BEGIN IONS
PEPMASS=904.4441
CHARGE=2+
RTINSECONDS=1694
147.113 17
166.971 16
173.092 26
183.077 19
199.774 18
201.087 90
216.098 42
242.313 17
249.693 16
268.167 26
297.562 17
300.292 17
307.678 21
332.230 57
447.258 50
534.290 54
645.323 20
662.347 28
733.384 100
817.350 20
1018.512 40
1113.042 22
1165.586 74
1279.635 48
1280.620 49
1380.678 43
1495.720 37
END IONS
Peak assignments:
147.113	y1+ +K
332.230	y3+ +GK
447.258	y4+ +N[+0.9840]
534.290	y5+ +S
662.347	y6+ +Q
733.384	y7+ +A
1018.512	y10+ +DGI
1165.586	y11+ +F
1279.635	y12+ +N
1380.678	y13+ +T
201.087	b2+ +EA
645.323	y6-NH3+
183.077	b2-H2O+
173.092	a2+
216.098	int NT
First choice: EAINTNFDGIAQSN[+0.9840]GKK 0.95
PTMs: deamidation on N14 | Elemental formula: C76H122N22O29 | Calculated monoisotopic mass: 1806.8748 Da | Explained intensity: 72% | Backbone bonds with an ion: 11 of 16 | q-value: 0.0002 | Protein match: YD repeat protein (Fjoh_0606, A5FMC0) | Position in protein: 1147-1163 | Observed mass: 1806.874 Da | Stretches of unproven order: E1-A2, I3-N4, D8-I10, G15-K16

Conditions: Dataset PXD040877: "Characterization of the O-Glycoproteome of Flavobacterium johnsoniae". Material from Flavobacterium johnsoniae UW101 was analysed. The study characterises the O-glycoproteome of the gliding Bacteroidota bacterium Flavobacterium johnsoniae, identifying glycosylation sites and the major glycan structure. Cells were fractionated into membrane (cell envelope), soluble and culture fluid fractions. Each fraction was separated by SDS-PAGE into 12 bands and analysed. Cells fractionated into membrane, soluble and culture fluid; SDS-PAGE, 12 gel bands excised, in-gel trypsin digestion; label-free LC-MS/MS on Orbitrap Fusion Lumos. The sample: strain: UW101; extract: SDS-PAGE gel bands, trypsin digest. The digesting enzyme was trypsin. MS used: Orbitrap Fusion Lumos.